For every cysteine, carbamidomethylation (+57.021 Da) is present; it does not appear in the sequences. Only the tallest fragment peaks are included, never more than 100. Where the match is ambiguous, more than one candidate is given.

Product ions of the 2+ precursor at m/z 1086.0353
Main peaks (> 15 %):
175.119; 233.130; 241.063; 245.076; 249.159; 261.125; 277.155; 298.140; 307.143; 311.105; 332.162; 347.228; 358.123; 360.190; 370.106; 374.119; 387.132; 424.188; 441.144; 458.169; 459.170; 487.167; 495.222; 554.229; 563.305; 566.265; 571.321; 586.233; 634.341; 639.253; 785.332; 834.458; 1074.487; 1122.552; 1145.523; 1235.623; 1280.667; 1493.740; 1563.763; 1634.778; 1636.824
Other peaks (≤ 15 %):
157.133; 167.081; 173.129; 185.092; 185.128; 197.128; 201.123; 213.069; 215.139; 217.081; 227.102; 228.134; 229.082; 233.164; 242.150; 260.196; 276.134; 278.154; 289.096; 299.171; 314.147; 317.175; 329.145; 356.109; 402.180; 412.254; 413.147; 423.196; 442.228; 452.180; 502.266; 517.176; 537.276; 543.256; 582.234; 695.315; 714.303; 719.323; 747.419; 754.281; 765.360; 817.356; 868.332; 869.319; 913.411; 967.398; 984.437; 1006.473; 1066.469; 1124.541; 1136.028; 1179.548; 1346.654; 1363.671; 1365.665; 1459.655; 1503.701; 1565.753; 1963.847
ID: IYM[Oxidation]IAAEQICQSIASESLK (0.99)
Modifications: oxidation on M3
Molecular formula: C93H155N23O32S2
Calculated monoisotopic mass: 2170.0650 Da
Mass error: -4.1 ppm
Matched intensity: 29%
Cleavages seen: 13 of 18
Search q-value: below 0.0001
Taxon: Schistosoma mansoni
Order not shown by the fragments: I1-Y2, A6-E7, C10-Q11, S15-E16, L18-K19
Annotated peaks: 424.19 b3; 1122.55 y10; 634.34 y6; 563.31 y5; 1563.76 y14; 1235.62 y11; 332.16 int. M[Oxidation]IA; 277.16 b2; 834.46 y8; 347.23 y3; 249.16 a2; 360.19 b3-CH4SO; 1634.78 y15; 495.22 int. YM[Oxidation]IA; 1363.67 y12; 329.15 int. AEQ; 1346.65 y12-NH3; 442.23 int. AEQI; 537.28 b4; 747.42 y7; 402.18 int. QIC; 260.20 y2

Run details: Source organism: Schistosoma mansoni. Sample conditions: material: male head; time: adult, 45 days after mouse infection; sex: male. Peptides were generated by digestion with trypsin.